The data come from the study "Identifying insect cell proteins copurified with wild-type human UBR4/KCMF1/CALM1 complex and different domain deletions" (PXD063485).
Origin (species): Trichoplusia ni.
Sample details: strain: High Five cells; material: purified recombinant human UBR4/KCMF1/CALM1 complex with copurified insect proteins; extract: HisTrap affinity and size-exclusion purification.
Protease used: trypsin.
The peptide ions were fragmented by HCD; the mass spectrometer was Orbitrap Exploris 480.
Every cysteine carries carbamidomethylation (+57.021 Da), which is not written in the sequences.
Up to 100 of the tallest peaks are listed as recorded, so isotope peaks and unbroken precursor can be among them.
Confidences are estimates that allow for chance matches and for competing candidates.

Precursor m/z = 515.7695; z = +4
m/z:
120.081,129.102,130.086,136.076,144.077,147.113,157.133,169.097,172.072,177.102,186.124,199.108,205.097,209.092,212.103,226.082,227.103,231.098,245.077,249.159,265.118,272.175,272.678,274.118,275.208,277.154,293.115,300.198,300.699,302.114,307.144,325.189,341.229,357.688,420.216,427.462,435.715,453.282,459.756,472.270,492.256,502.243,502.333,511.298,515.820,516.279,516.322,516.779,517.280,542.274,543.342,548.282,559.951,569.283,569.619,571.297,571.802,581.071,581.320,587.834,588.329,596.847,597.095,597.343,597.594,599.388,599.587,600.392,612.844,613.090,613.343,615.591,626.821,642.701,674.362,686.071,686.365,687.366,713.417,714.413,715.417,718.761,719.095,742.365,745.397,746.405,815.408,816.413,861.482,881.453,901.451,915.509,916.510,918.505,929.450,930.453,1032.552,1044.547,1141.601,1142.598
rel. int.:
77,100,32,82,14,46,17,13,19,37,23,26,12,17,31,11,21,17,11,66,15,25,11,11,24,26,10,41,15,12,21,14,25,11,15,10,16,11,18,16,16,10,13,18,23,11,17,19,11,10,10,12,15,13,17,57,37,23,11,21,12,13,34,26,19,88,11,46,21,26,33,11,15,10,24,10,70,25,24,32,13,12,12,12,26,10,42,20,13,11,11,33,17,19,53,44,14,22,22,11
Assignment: ALRMVDENVNGFDPNIKK
Assignment confidence: 0.99
Modifications: none
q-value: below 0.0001
Organism: Trichoplusia ni
Assignments: 147.113 (y1 +K), 275.208 (y2 +K), 502.333 (y4 +NI), 599.388 (y5 +P), 300.198 (y5++), 714.413 (y6 +D), 861.482 (y7 +F), 918.505 (y8 +G), 459.756 (y8++), 1032.552 (y9 +N), 341.229 (b3 +ALR), 472.270 (b4 +M), 686.365 (b6 +VD), 815.408 (b7 +E), 929.450 (b8 +N), 129.102 (y1-H2O), 130.086 (y1-NH3), 157.133 (a2), 901.451 (a8), 325.189 (internal-PNI), 453.282 (internal-PNIK), 502.243 (internal-RMVD), 120.081 (F immonium), 300.699 (y5++ isotope), 600.392 (y5 isotope), 687.366 (b6 isotope), 715.417 (y6 isotope), 816.413 (b7 isotope), 930.453 (b8 isotope)